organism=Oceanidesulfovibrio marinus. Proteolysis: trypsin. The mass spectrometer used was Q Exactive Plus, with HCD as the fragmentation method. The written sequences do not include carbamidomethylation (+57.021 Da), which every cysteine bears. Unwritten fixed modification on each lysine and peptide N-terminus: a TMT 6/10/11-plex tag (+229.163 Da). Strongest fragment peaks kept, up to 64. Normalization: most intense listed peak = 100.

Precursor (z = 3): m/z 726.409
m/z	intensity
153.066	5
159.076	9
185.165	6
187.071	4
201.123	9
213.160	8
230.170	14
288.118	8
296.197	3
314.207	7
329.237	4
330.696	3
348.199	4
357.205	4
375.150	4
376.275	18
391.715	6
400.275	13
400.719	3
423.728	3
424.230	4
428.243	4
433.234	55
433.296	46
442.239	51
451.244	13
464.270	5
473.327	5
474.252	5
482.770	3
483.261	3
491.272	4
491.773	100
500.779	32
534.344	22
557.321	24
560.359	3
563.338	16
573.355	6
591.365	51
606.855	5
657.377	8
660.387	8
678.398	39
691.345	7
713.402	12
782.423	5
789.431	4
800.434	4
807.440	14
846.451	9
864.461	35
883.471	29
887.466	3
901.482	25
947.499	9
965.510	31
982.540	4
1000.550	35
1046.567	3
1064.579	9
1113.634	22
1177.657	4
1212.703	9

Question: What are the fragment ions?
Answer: 376.275 = y1 +K, 433.296 = y2 +G, 534.344 = y3 +T, 591.365 = y4 +G, 678.398 = y5 +S, 807.440 = y6 +E, 864.461 = y7 +G, 965.510 = y8 +T, 483.261 = y8²⁺, 1064.579 = y9 +V, 1177.657 = y10 +L, 329.237 = b1 +V, 400.275 = b2 +A, 713.402 = b5 +PTD, 800.434 = b6 +S, 901.482 = b7 +T, 1000.550 = b8 +V, 1113.634 = b9 +L, 1212.703 = b10 +V, 573.355 = y4-H2O, 660.387 = y5-H2O, 330.696 = y5-H2O²⁺, 789.431 = y6-H2O, 846.451 = y7-H2O, 423.728 = y7-H2O²⁺, 947.499 = y8-H2O, 474.252 = y8-H2O²⁺, 1046.567 = y9-H2O, 782.423 = b6-H2O, 883.471 = b7-H2O, 982.540 = b8-H2O, 159.076 = internal TG, 185.165 = internal VL-CO, 187.071 = internal GE, 201.123 = internal TV, 213.160 = internal VL, 288.118 = internal TGE, 296.197 = internal TVL-H2O, 314.207 = internal TVL, 375.150 = internal TGES, 230.170 = cleaved tag

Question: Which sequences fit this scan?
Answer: VAPTDSTVLVTGESGTGK
Probability correct: 99%

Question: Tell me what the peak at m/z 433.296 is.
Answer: Assignment for m/z 433.296: y2, i.e. the last 2 residues (GK), charge 1+.

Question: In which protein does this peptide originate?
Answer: AAA family ATPase (DQK91_09810, A0A6P1ZH46), residues 25 to 42.